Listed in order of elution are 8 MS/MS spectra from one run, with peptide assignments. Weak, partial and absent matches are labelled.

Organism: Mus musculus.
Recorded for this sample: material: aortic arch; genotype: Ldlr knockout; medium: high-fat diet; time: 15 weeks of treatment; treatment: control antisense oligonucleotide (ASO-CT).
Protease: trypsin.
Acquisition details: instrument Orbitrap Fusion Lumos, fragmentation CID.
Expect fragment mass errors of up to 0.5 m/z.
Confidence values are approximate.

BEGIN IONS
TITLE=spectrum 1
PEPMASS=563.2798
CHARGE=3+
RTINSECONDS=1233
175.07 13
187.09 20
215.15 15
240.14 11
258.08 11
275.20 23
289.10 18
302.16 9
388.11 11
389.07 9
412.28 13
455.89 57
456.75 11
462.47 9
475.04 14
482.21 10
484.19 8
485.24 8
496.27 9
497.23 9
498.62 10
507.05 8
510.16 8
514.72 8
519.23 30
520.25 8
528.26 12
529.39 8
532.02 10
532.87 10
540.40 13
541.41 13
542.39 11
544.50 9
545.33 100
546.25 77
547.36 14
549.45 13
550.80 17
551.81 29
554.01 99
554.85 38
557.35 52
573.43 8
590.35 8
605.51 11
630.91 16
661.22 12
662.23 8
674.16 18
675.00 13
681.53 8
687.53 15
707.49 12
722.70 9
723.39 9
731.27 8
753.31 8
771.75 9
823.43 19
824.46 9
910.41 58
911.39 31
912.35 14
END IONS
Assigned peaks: 187.09 [b2], 302.16 [b3], 545.33 [b5], 412.28 [b4-H2O], 498.62 [y9(2+) or b9(2+)], 557.35 [precursor-H2O(3+)]
Possible identities:
- SVDKDFESSSMKISK | 35%
- anything else | 65%

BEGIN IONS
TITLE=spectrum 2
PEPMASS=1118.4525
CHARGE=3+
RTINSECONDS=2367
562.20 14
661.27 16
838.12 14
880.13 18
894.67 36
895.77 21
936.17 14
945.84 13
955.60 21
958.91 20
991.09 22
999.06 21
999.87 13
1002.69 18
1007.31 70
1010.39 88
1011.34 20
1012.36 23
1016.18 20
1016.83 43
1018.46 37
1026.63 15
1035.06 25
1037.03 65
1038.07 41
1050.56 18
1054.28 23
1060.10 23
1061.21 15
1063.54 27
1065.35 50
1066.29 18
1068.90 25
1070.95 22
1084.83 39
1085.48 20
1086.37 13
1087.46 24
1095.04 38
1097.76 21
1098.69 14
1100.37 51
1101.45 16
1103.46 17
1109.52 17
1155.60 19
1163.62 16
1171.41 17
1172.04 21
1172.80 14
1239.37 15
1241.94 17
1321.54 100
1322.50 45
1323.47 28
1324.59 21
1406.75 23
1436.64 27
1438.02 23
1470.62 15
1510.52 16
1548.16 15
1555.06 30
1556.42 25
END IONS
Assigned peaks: -
Possible identities: not identified

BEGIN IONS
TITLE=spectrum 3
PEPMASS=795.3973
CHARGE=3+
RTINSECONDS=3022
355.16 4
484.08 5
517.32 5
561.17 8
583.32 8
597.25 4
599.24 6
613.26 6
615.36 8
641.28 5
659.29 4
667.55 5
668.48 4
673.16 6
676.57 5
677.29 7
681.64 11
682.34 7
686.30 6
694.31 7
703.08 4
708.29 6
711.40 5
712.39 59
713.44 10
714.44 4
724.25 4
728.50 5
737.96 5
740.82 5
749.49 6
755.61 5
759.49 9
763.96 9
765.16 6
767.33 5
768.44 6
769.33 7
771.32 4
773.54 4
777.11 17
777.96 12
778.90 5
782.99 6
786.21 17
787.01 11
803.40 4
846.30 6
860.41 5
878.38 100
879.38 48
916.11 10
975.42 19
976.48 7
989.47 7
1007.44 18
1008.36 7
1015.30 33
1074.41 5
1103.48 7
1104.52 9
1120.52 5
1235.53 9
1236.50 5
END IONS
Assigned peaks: -
Possible identities: unknown

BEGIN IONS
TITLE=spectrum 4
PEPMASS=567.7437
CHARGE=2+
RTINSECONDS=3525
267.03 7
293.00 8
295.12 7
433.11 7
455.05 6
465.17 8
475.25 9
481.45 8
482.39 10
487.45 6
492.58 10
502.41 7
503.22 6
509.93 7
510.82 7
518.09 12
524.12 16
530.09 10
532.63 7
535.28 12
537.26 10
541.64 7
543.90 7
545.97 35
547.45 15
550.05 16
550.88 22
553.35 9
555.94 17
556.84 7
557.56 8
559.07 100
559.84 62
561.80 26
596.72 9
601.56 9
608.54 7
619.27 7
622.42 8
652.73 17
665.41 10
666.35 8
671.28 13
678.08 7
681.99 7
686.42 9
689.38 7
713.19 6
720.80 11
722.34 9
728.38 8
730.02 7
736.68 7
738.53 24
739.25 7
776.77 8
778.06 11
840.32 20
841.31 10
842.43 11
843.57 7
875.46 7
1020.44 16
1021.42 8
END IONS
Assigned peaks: -
Possible identities: no reliable match

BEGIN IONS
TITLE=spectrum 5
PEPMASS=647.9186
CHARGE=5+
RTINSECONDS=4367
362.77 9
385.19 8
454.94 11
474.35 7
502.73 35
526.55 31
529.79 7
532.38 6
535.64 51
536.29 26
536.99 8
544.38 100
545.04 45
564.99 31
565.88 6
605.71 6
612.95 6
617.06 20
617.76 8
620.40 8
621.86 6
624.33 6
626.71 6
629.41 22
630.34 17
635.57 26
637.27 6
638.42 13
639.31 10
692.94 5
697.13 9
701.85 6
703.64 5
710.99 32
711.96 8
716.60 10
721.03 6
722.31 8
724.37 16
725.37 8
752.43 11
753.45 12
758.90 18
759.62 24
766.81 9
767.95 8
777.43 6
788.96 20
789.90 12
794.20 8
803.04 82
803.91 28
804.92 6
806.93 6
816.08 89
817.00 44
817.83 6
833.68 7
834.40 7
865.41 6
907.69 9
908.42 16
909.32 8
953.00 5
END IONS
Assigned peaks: -
Possible identities: none found

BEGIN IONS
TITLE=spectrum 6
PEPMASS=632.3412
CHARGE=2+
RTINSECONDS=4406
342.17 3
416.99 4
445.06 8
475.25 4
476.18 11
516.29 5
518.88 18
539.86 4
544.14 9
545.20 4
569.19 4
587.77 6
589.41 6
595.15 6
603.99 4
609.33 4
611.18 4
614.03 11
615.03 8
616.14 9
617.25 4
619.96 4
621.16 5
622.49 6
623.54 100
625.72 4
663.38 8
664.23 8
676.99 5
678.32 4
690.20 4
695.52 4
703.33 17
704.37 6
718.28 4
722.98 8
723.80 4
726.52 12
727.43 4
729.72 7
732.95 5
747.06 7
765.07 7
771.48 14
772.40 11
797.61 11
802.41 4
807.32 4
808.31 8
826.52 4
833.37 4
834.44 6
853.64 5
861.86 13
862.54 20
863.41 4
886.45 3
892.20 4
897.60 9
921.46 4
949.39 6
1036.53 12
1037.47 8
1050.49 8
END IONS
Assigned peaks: 476.18 [y4], 589.41 [y5], 703.33 [y6], 802.41 [y7], 949.39 [y8], 445.06 [b3-NH3], 544.14 [b4-NH3], 771.48 [b6-NH3], 623.54 [precursor-H2O(2+)], 545.20 [b4-NH3 M+1], 704.37 [y6 M+1]
Possible identities:
- QWFVNITDIK | 75%
- anything else | 25%

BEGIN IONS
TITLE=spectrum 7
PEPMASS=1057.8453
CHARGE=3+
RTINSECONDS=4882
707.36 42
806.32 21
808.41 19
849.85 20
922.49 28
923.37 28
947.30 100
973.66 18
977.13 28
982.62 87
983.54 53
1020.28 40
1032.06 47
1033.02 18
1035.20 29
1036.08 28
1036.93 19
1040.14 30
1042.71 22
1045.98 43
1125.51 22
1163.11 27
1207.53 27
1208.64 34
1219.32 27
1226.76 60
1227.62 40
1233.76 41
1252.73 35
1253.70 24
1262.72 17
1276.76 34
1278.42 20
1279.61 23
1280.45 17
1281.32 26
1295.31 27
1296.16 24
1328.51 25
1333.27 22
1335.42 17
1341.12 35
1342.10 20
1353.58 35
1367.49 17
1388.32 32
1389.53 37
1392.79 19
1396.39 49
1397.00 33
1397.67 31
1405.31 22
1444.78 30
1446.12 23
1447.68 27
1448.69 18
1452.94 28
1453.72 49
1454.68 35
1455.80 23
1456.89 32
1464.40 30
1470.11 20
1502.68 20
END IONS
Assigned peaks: -
Possible identities: not identified

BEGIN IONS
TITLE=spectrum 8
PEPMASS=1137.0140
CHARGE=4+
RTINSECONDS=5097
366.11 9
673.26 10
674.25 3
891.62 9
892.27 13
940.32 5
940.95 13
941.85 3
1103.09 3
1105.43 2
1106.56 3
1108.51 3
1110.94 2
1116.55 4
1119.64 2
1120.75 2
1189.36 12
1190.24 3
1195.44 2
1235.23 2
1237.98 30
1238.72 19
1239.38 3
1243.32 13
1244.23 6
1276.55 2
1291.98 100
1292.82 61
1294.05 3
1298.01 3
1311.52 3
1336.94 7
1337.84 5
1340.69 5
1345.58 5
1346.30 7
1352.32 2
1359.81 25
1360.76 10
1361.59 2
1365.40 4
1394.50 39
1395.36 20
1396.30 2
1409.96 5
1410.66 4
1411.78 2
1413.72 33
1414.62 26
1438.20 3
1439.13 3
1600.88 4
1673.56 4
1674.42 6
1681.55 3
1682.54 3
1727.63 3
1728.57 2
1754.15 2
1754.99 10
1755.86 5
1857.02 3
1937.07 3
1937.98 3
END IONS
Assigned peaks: -
Possible identities: not identified